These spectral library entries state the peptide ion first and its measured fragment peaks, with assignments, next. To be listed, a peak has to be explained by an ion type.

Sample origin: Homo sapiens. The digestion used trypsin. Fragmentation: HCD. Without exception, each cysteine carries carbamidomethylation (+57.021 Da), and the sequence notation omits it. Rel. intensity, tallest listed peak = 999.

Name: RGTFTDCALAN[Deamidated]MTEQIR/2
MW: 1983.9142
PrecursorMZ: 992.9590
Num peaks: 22
157.109 55 y1-H2O
175.119 301 y1
416.262 160 y3
661.289 81 b6-NH3
678.319 775 b6
777.391 771 y6
892.419 64 y7
963.449 95 y8
983.961 227 parent-H2O^2
984.453 999 parent-NH3^2
1022.474 97 b9
1076.538 60 y9
1093.510 118 b10
1191.516 59 b11-NH3
1208.535 669 b11
1307.609 649 y11
1422.625 63 y12
1569.665 165 b14
1697.716 71 b15
1782.810 51 a16
1810.808 128 b16
1828.823 84 y16
How sure: 99%

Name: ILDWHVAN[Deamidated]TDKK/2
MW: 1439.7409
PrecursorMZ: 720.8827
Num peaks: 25
110.072 178 immonium H
129.103 999 y1-H2O
130.088 276 y1-NH3
147.114 386 y1
159.093 45 immonium W
199.182 172 a2
227.177 54 b2
237.136 44 internal HV
257.198 53 y2-H2O
275.210 279 y2
324.149 66 internal WH
342.205 133 b3
423.217 54 internal WHV
439.179 70 internal DWH
491.287 252 y4
550.283 45 y9^2
606.315 81 y5
607.794 75 y10^2
637.350 66 a5
665.346 57 b5
677.354 186 y6
764.417 151 b6
776.421 163 y7
1166.554 60 b10
1214.579 57 y10
How sure: 99%